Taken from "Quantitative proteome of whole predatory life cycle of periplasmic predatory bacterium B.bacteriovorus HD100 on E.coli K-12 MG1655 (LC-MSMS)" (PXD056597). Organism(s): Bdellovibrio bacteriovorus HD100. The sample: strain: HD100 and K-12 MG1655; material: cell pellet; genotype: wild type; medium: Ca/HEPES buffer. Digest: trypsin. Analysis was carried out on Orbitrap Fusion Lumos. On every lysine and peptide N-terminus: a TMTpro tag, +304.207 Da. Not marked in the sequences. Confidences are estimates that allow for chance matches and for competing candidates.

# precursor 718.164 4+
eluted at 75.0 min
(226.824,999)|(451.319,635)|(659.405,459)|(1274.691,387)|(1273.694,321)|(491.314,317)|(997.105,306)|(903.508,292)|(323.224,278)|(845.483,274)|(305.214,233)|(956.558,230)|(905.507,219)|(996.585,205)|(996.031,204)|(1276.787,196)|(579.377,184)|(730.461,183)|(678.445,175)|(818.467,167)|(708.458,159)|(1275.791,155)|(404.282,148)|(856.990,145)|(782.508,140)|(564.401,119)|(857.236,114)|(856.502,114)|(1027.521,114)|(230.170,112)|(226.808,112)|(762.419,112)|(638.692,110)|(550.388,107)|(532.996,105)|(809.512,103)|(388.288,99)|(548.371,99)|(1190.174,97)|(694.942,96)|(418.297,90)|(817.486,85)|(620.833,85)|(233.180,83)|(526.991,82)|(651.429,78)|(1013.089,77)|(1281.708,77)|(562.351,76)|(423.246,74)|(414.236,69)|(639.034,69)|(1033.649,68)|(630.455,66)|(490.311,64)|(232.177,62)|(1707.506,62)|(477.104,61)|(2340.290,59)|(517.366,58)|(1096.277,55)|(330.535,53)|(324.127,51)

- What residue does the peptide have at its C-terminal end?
  Lysine (K)

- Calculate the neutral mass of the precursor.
  With 1.00728 as the proton mass, (m/z − 1.00728) × 4 = 2868.627 Da.

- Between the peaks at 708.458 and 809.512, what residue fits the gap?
  The gap equals 101.054 and corresponds to threonine (T), which has a residue mass of 101.048.

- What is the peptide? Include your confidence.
    SVPAWLEADHAKFTGTVK (prob. 0.98)

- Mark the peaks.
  [(305.21, "whole tag"), (324.13, "internal-ADH"), (451.32, "y1"), (491.31, "b2"), (533.00, "y9 3+"), (550.39, "y2"), (638.69, "b12 3+"), (651.43, "y3"), (659.41, "b4"), (694.94, "y7 2+"), (708.46, "y4"), (730.46, "y8 2+"), (809.51, "y5"), (817.49, "a5"), (845.48, "b5"), (856.50, "y10 2+"), (1013.09, "y13 2+"), (1190.17, "y16 2+")]